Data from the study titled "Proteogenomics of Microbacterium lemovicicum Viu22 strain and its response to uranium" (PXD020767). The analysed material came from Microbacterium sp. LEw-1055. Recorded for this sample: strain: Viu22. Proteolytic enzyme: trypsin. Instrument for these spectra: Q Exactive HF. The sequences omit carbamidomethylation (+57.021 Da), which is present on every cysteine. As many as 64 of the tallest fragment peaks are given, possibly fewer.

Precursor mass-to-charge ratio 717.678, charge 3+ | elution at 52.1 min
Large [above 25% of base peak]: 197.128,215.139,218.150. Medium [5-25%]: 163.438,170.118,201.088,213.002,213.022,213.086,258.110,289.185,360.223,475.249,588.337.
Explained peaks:
218.15: y2
289.19: y3
360.22: y4
475.25: y5
258.11: internal-ADA
Rank 1: VDAFISTIQNGSQDEADAAAK (low, 60%); anything else (low, 40%)